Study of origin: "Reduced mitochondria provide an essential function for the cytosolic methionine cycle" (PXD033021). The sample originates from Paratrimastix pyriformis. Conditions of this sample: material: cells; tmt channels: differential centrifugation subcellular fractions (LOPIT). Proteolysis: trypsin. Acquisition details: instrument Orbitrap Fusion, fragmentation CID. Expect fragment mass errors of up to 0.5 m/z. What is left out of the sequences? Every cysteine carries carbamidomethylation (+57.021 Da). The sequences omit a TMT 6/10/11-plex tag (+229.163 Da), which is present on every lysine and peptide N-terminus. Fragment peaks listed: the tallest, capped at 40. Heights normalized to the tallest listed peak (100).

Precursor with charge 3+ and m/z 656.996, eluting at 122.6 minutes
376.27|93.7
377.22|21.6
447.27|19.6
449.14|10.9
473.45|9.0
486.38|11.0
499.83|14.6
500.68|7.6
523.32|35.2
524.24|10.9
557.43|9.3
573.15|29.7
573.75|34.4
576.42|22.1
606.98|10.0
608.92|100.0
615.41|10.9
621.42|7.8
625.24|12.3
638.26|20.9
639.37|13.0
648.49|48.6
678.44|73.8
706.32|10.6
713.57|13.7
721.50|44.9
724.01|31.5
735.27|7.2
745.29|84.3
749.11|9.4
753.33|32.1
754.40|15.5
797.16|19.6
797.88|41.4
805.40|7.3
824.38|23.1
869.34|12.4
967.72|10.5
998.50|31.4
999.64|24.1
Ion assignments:
ion	m/z
y1 +K	376.27
y2 +F	523.32
y3 +D	638.26
y4 +D	753.33
y5 +A	824.38
y6(2+) +F	486.38
b4	706.32
b5 +Y	869.34
b6 +E	998.50
b6(2+)	499.83
b7(2+) +F	573.75
b8(2+) +A	608.92
b10(2+) +DD	724.01
y3-NH3	621.42
y4-H2O	735.27
y1 isotope	377.22
y2 isotope	524.24
y4 isotope	754.40
b6 isotope	999.64
Shortlist:
1) QNSFYEFADDFK, probability 0.99
Mods: only the fixed ones; Calculated mass: 1967.9671 Da; Share of listed intensity explained: 51%; Backbone bonds with an ion: 8 of 11; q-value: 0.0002; Taxon: Paratrimastix pyriformis; Measured neutral mass: 1967.966 Da; Residues whose order the peaks leave open: Q1-F4